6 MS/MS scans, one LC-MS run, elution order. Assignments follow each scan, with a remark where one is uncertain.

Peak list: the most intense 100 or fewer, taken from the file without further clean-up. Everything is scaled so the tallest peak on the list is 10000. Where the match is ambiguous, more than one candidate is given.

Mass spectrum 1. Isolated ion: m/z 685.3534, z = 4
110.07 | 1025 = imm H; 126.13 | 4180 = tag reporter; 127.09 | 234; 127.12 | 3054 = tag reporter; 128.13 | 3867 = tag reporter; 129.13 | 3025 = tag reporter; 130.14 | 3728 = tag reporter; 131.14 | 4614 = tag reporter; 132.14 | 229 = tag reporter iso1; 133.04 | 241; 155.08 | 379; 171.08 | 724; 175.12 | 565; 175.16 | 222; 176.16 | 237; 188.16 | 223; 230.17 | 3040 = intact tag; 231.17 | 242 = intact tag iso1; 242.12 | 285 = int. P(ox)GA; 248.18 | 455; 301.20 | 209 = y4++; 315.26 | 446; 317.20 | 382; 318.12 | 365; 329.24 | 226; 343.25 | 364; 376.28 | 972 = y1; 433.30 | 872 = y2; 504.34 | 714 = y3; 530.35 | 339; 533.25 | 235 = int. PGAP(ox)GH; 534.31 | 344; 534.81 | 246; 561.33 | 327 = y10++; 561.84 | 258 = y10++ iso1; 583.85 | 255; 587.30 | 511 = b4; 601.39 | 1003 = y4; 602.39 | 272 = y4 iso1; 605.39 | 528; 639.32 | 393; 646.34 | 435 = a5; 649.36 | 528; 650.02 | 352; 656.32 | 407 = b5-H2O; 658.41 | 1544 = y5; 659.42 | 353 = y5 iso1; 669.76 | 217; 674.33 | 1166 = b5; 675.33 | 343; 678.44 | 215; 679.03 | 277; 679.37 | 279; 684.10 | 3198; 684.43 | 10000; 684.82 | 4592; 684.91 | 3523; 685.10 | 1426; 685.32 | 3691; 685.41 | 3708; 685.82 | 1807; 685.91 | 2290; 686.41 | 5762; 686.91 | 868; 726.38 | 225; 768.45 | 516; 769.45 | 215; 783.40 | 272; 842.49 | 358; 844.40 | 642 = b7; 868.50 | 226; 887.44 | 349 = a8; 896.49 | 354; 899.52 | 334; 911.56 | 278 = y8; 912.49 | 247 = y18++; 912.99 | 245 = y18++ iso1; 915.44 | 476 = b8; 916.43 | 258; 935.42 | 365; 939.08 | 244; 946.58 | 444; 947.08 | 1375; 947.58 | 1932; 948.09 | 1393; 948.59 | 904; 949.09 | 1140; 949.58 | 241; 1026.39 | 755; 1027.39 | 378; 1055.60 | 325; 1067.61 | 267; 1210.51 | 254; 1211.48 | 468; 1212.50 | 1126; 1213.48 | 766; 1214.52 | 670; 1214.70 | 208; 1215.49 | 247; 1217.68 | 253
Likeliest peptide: (tmt)-GENGSP(ox)GAPGAP(ox)GHP(ox)GPP(ox)GPVGPAGK(tmt) (low, 50%); (tmt)-GENGSP(ox)GAP(ox)GAPGHP(ox)GPP(ox)GPVGPAGK(tmt) (very low, 15%); (tmt)-GENGSP(ox)GAP(ox)GAP(ox)GHPGPP(ox)GPVGPAGK(tmt) (very low, 5%)

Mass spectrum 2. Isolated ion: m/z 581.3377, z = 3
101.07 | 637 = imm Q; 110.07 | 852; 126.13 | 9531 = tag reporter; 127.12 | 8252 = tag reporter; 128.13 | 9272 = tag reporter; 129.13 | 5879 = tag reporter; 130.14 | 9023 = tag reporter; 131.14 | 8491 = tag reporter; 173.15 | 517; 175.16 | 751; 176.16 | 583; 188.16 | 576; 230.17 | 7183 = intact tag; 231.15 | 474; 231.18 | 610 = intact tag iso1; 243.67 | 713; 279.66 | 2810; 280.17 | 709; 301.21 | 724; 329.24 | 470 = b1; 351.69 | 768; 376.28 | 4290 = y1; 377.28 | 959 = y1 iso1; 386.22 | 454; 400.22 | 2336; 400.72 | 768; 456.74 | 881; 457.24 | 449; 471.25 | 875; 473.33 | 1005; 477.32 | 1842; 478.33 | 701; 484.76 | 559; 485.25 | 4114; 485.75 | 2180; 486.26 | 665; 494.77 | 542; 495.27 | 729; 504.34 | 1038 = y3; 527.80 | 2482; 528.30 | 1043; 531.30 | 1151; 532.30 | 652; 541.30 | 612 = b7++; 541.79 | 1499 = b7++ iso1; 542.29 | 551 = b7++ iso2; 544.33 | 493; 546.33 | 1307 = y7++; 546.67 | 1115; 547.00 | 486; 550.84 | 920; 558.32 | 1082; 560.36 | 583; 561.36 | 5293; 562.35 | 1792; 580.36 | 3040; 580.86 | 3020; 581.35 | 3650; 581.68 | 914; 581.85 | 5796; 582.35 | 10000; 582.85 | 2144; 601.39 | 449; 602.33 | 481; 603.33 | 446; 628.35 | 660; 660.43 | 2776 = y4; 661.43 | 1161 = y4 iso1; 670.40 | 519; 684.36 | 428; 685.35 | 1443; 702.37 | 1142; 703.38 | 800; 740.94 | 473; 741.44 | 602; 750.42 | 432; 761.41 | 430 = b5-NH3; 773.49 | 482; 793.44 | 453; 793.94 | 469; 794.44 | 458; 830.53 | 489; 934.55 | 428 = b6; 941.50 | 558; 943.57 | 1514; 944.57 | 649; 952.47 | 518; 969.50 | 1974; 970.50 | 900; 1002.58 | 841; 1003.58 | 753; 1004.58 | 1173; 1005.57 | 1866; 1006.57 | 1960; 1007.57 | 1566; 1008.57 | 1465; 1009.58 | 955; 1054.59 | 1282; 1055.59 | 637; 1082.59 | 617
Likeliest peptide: (tmt)-VYASQRM(ox)RAGK(tmt) selected as M+1 (moderate, 65%)

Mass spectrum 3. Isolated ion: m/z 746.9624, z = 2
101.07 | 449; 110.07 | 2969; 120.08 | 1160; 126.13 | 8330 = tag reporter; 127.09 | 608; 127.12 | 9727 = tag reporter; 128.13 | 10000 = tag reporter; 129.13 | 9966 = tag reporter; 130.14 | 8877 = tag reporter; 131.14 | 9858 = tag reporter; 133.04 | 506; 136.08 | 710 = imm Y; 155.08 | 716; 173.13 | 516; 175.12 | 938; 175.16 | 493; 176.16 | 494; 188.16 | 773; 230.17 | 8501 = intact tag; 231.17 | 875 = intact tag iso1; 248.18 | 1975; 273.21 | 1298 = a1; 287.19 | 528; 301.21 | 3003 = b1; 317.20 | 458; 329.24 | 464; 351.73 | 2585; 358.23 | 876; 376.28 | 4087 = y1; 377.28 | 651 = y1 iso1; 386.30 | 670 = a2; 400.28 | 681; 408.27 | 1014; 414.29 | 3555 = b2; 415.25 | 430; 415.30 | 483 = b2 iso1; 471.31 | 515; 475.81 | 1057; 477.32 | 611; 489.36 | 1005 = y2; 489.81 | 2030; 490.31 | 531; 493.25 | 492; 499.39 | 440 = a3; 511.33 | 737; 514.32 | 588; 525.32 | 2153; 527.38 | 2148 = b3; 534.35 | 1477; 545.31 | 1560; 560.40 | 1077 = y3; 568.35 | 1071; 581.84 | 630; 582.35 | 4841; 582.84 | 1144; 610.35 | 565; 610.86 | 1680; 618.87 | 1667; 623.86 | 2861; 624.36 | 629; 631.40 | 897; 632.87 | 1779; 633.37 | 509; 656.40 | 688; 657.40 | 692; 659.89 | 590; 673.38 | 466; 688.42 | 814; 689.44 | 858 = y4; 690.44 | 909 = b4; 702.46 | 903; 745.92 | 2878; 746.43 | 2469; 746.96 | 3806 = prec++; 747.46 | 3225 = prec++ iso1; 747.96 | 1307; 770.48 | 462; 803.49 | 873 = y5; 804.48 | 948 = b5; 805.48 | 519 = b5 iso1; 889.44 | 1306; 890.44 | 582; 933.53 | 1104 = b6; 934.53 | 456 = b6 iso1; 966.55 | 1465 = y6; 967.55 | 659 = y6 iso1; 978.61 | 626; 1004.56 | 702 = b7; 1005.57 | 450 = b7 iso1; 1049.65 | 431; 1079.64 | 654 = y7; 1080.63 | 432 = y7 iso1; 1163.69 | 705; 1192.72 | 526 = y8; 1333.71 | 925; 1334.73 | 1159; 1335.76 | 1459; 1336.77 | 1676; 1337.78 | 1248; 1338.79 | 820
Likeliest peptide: (tmt)-ALIYNEALK(tmt) (very high, 99%)
Molecular formula: C64[13C]8H119N13[15N]2O18
Theoretical neutral mass: 1491.9067 Da
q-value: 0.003

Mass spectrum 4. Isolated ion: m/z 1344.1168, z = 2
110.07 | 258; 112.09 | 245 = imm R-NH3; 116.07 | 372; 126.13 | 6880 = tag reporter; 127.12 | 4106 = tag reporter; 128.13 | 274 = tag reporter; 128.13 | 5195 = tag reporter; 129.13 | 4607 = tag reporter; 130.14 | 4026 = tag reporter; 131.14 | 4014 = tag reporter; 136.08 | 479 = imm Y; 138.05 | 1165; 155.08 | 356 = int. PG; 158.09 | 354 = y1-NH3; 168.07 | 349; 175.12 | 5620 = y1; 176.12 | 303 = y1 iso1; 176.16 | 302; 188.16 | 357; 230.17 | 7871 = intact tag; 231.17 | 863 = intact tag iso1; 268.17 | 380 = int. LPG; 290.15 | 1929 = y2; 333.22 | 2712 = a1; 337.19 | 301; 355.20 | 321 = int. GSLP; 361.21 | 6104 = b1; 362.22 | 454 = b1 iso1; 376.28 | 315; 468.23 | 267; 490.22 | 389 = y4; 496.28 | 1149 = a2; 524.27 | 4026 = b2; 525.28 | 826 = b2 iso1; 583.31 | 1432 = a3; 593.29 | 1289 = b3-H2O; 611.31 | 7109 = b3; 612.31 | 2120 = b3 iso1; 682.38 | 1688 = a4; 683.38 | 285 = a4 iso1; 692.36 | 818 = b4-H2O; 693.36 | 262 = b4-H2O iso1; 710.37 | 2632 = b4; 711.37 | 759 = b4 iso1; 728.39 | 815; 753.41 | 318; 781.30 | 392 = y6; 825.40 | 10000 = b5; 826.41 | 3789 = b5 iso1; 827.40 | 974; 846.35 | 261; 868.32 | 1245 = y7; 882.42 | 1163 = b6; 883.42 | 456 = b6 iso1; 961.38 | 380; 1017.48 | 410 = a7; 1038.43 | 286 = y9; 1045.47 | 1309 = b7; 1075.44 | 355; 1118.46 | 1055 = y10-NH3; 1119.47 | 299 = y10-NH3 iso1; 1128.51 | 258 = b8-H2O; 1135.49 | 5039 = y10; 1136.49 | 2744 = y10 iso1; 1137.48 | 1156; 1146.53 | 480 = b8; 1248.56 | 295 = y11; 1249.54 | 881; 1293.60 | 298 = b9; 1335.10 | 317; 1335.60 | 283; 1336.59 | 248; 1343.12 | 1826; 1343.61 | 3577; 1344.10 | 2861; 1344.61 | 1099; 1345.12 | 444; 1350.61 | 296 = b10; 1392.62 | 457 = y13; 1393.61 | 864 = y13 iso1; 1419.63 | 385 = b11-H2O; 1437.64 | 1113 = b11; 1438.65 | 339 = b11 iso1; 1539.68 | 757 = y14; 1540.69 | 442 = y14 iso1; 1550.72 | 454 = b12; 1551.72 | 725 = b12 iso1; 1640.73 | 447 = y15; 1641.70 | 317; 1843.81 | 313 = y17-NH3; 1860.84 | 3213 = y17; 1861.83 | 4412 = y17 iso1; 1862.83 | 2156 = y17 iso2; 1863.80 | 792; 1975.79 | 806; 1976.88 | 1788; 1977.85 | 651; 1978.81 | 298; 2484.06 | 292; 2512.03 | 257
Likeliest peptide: (tmt)-MYSVN(deam)GYTFGSLPGLSMC(cam)AEDR selected as M+2 (high, 90%)
Molecular formula: C113[13C]4H178N27[15N]O38S3
Theoretical neutral mass: 2684.2124 Da

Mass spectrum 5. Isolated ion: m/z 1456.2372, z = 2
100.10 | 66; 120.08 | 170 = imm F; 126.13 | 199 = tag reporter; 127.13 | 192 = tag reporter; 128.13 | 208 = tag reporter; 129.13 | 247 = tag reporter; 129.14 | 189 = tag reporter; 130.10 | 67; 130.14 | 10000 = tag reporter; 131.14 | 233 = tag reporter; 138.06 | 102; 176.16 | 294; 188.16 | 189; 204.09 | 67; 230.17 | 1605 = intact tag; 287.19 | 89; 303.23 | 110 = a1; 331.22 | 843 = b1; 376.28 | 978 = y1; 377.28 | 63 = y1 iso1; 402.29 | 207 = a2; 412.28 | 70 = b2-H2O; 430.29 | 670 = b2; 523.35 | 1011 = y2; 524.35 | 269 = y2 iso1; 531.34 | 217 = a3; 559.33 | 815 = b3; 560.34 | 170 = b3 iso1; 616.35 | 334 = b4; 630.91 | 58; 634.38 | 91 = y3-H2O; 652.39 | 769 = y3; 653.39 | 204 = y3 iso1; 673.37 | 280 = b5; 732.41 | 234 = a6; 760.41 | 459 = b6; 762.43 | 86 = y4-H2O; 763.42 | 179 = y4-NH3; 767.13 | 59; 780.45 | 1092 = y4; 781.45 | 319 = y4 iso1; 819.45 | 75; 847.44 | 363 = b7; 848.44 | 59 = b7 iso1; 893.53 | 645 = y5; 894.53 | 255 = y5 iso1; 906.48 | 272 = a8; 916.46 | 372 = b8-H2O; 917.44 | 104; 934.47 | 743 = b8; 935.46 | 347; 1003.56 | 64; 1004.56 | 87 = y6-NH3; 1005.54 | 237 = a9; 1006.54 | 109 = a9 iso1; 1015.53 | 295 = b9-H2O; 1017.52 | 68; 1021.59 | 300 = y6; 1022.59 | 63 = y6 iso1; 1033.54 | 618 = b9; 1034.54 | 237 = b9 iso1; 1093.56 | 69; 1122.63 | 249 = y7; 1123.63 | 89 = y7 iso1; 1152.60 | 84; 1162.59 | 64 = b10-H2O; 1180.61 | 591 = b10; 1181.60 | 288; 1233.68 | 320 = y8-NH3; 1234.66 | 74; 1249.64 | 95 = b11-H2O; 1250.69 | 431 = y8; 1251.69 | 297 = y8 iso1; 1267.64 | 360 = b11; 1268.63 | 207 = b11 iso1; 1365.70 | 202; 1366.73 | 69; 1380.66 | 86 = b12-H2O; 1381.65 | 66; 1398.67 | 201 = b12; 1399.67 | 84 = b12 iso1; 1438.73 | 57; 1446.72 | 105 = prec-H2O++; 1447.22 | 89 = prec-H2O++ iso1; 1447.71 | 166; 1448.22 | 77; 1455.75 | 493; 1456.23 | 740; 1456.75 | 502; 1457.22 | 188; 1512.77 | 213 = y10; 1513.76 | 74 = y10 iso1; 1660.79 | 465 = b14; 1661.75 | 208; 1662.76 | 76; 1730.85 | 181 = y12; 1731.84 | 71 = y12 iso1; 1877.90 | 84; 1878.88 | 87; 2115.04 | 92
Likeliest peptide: (tmt)-TVEGGSSSVFSMFDQTQIQEFK(tmt) selected as M+1 (very high, 99%)
Molecular formula: C123[13C]8H202N28[15N]2O42S
Theoretical neutral mass: 2909.4523 Da
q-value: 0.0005

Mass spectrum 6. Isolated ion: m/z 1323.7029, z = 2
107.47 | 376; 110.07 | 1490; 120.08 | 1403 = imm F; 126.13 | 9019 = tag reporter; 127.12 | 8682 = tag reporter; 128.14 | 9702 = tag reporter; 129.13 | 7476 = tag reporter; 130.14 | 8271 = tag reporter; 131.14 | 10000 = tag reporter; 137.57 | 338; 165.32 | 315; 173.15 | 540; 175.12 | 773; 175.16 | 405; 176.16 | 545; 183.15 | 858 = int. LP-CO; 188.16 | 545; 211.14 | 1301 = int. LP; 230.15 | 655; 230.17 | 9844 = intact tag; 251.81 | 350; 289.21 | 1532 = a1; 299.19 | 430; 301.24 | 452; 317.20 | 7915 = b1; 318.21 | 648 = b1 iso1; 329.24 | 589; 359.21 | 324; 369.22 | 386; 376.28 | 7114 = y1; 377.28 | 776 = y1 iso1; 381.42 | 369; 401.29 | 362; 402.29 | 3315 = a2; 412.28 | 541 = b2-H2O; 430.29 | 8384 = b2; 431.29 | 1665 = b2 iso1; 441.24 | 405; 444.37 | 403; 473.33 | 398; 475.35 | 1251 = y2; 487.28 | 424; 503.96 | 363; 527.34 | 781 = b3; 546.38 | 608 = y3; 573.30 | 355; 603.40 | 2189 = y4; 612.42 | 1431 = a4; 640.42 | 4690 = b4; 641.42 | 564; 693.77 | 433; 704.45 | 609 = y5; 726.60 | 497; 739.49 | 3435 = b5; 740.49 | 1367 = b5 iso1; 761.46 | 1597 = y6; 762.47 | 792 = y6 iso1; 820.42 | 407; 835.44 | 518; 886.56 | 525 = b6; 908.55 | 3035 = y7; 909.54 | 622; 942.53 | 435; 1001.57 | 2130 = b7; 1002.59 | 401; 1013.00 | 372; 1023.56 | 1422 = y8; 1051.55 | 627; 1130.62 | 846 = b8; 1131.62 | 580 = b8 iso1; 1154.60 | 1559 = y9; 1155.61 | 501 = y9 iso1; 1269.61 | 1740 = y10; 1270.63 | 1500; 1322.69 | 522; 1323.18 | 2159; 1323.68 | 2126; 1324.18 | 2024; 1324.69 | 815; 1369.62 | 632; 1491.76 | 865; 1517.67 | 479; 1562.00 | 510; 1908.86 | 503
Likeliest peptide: (tmt)-SLPIVFDEFVDMDFGTGAVK(tmt) selected as M+1 (very high, 99%)
Molecular formula: C117[13C]8H191N23[15N]2O35S
Theoretical neutral mass: 2644.3864 Da
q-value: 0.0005

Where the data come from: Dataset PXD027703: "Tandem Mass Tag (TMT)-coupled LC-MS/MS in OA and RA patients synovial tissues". Source species: Homo sapiens. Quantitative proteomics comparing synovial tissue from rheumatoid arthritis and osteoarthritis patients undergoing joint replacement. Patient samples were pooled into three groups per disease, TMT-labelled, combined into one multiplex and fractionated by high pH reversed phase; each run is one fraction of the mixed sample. Sample conditions: run type: fraction series; material: synovial tissue; mixed groups: rheumatoid arthritis pools and osteoarthritis pools; extract: high pH reversed-phase peptide fraction. The proteins had been digested by trypsin. Acquisition: HCD on Q Exactive.